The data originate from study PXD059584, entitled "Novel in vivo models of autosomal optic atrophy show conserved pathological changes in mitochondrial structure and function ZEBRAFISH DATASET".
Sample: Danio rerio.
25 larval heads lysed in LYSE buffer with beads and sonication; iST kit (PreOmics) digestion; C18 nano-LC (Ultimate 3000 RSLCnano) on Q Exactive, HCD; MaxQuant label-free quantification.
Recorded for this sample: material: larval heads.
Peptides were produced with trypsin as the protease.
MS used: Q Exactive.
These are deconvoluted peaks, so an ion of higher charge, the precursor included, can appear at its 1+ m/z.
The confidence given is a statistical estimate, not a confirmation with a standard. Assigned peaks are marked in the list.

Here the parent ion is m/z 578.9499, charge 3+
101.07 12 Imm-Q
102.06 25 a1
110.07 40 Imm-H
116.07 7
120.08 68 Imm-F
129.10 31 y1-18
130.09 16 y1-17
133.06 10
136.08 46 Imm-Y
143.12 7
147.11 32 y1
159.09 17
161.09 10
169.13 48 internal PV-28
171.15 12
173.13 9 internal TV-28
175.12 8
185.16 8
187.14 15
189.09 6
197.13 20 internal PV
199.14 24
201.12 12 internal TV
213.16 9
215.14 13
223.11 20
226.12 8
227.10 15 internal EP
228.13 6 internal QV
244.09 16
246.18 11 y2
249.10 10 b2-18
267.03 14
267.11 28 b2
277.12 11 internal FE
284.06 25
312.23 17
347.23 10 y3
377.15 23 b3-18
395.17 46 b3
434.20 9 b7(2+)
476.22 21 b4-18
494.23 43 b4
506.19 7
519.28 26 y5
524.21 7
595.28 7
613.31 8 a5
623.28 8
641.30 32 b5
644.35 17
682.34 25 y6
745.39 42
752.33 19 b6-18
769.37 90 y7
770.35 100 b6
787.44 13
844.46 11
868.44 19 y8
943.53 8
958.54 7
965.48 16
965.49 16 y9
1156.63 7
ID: EHQVFEPVSYGDTVK - near certain
PTMs: none
Theoretical neutral mass: 1733.8261 Da
Precursor error: +1.0 ppm
Intensity explained: 70%
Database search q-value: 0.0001
Measured neutral mass: 1733.828 Da